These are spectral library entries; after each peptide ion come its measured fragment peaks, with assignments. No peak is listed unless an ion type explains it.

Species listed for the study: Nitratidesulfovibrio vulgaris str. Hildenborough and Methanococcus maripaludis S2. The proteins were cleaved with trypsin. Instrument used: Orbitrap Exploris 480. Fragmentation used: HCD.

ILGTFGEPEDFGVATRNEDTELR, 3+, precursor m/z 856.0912
924.9449=100.0 y16 2+; 1170.5468=67.0 y21 2+; 1017.9774=62.3 y18 2+; 1091.5178=37.0 y19 2+; 199.1812=32.6 a2; 754.3815=23.1 y13 2+; 227.1764=17.7 b2; 518.2952=13.9 y4; 989.4638=11.0 y17 2+; 1142.0383=9.0 y20 2+
288.2032=8.5 y2; 120.0811=8.1 F immonium; 1161.5430=7.6 y21-H2O 2+; 284.1977=7.4 b3; 1227.0870=5.4 y22 2+; 916.4332=5.0 y16-NH3 2+; 811.8980=5.0 y14 2+; 385.2454=4.7 b4; 288.1362=4.7 int(GTF-H2O); 175.1199=4.5 y1
367.2355=4.5 b4-H2O; 700.3712=4.1 b7-H2O; 1009.4706=3.5 y18-NH3 2+; 254.1512=3.2 int(LGT-H2O); 680.8512=3.2 y12 2+; 334.1417=3.1 int(FGE); 419.2322=3.1 int(LGTF); 876.4187=3.1 y7; 272.1621=3.0 int(LGT); 159.0774=2.6 int(GT)
980.4655=2.5 y17-H2O 2+; 1008.9817=2.4 y18-H2O 2+; 514.3018=2.4 b5-H2O; 718.3800=2.2 b7; 306.1459=1.9 int(GTF); 1083.0020=1.9 y19-NH3 2+; 571.3241=1.8 b6-H2O; 850.0884=1.8 prec-H2O 3+; 602.8043=1.8 y10 2+
Match confidence: high, 99%

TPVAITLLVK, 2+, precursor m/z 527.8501
757.5209=100.0 y7; 477.3248=59.4 y9 2+; 856.5901=50.1 y8; 171.1134=35.5 a2; 686.4841=31.7 y6; 169.1341=29.6 int(PV-CO); 199.1084=26.6 b2; 197.1291=22.9 int(PV); 573.4000=20.3 y5; 147.1133=19.2 y1
129.1026=16.7 y1-H2O; 298.1783=13.2 b3; 369.2154=10.8 b4; 381.2510=10.4 int(PVAI); 268.1663=10.0 int(PVA); 953.6413=9.3 y9; 399.2615=9.1 int(AITL); 246.1830=7.7 y2; 130.0865=7.1 y1-NH3; 310.2136=7.0 int(ITL-H2O)
359.2682=6.4 y3; 472.3503=5.4 y4; 678.4248=5.0 b7-H2O; 482.3018=5.0 b5; 518.8454=4.7 prec-H2O 2+; 280.1676=4.6 b3-H2O; 595.3821=4.3 int(PVAITL); 328.2273=4.1 int(ITL)
Match confidence: high, 99%

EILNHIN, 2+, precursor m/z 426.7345
365.1936=100.0 y3-H2O; 215.1395=84.8 a2; 497.2469=63.3 y4; 610.3315=54.1 y5; 133.0611=38.3 y1; 252.1095=38.1 int(NH); 478.2787=33.5 int(ILNH); 383.2049=33.4 y3; 480.2207=28.5 y4-NH3; 593.3064=21.8 y5-NH3
305.6694=19.4 y5 2+; 110.0713=18.2 H immonium; 589.3130=17.4 b5-H2O; 251.1507=15.2 int(HI); 225.1245=12.3 b2-H2O; 243.1346=11.0 b2; 297.1577=10.1 y5-NH3 2+; 102.0553=8.9 a1; 246.1460=7.2 y2; 223.1560=6.3 int(HI-CO)
723.4091=4.1 y6; 607.3205=3.7 b5; 224.1145=3.4 int(NH-CO); 702.3978=3.1 b6-H2O
Match confidence: high, 99%

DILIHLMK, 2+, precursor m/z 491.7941
201.1238=100.0 a2; 754.4664=57.6 y6; 641.3822=30.3 y5; 364.2348=26.2 int(LIH); 528.2977=26.1 y4; 229.1189=25.3 b2; 477.3199=14.8 int(ILIH); 377.7361=10.4 y6 2+; 147.1131=9.4 y1; 391.2397=9.1 y3
342.2026=8.2 b3; 278.1544=5.2 y2; 110.0715=5.2 H immonium; 129.1028=5.1 y1-H2O; 592.3477=4.9 b5; 130.0866=4.7 y1-NH3; 705.4304=4.3 b6; 382.1894=4.1 int(HLM)
Match confidence: high, 99%